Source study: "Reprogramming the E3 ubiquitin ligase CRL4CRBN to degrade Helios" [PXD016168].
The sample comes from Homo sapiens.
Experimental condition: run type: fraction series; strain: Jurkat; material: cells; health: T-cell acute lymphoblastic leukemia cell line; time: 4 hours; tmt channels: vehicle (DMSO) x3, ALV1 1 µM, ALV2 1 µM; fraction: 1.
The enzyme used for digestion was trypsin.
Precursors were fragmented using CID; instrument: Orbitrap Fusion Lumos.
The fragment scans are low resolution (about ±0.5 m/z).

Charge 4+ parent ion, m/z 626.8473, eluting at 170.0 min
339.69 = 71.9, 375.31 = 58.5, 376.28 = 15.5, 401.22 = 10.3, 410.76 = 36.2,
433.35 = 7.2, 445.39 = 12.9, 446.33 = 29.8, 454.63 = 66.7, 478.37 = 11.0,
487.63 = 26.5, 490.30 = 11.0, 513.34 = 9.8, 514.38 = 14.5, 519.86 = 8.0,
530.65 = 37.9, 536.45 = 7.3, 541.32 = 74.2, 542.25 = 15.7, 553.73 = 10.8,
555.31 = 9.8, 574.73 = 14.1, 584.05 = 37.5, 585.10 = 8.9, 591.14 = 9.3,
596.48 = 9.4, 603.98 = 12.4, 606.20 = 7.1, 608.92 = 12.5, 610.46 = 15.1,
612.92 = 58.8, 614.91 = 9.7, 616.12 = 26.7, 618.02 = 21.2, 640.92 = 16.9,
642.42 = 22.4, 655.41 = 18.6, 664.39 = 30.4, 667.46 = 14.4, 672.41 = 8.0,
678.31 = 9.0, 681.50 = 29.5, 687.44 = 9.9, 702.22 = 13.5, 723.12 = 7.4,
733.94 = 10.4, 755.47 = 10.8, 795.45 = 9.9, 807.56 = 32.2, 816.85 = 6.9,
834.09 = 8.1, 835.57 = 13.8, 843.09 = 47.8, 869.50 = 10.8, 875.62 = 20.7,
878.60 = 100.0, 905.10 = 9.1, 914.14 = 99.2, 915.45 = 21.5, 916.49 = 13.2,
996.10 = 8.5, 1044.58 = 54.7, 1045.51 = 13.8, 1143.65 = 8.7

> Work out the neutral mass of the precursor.
The value is 2503.360 Da, the product of (m/z − 1.00728) and 4.

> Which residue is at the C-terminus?
Residue: arginine (R).

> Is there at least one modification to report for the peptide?
Yes, specifically a TMT 6/10/11-plex tag on the N-terminus and carbamidomethylation on C14.

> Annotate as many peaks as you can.
339.69  b4^2
375.31  b5^2
401.22  y3
410.76  b6^2
446.33  b7^2
454.63  b11^3
513.34  a3
514.38  y4
519.86  b8^2
530.65  b13^3
541.32  b3
542.25  b3 isotope
555.31  b9^2
584.05  b14^3
612.92  b10^2
640.92  y10^2
642.42  y5
664.39  b16^3
672.41  b11-H2O^2
678.31  b4
681.50  b11^2
702.22  b17^3
733.94  y12^2
755.47  y6
795.45  b13^2
807.56  y13^2
843.09  y14^2
875.62  b14^2
878.60  y15^2
914.14  y16^2
915.45  y7
916.49  y7 isotope
996.10  b16^2
1044.58  y8
1045.51  y8 isotope
1143.65  y9

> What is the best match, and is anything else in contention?
[+229.1629]-TPLHAAAFADHVEC[+57.0215]LQLLLR
Estimated probability: 99%

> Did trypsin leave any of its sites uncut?
Zero.

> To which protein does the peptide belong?
Serine/threonine-protein phosphatase 6 regulatory ankyrin repeat subunit B (ANKRD44, Q8N8A2), residues 841 to 860.

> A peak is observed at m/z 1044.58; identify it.
The ion observed at m/z 1044.58 is y8. It represents the last 8 residues (ECLQLLLR), charge 1+.